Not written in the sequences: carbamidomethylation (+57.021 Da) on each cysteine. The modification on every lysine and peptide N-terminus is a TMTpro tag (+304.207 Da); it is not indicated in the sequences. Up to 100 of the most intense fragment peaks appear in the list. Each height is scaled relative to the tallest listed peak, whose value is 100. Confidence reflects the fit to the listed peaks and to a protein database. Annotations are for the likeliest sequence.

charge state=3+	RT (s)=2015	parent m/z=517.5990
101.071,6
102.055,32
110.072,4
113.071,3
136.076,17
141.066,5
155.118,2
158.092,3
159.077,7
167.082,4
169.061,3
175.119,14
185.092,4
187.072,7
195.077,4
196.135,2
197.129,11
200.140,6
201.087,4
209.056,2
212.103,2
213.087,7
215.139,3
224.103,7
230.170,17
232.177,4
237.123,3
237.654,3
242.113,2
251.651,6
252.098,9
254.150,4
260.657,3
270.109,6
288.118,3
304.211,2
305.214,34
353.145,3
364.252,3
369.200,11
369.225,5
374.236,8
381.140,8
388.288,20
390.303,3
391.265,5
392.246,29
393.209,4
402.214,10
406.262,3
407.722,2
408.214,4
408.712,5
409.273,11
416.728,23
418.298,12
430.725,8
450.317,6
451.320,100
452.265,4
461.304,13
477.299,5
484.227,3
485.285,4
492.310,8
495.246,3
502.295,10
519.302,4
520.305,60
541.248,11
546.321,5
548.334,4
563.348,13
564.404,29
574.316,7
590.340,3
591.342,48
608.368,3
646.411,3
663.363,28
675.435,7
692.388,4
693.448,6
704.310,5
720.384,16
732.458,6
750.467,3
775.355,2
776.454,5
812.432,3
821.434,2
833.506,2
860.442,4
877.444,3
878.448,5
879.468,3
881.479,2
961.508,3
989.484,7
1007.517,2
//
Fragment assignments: 110.072 (Imm-H) | 136.076 (Imm-Y) | 158.092 (y1-NH3) | 175.119 (y1) | 305.214 (cleaved tag) | 369.200 (y3) | 406.262 (b1) | 477.299 (b2) | 484.227 (y4) | 541.248 (y5) | 548.334 (b3) | 663.363 (b4) | 704.310 (y6) | 775.355 (y7) | 776.454 (b5)
Candidates, best first:
1. TAADLAYGN(deam)GHR (90%)
Molecular formula: C60[13C]7H104N18[15N]2O22
Monoisotopic mass: 1549.7810 Da
Precursor error: -3.7 ppm
Bonds covered: 10 of 11
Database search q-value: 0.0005

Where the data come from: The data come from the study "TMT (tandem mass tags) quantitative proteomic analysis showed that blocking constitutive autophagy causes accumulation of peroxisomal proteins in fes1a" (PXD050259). Species sampled: Arabidopsis thaliana. Experimental condition: material: seedlings; medium: MS solid medium. The digesting enzyme was trypsin. Recorded with HCD fragmentation (instrument: Q Exactive HF).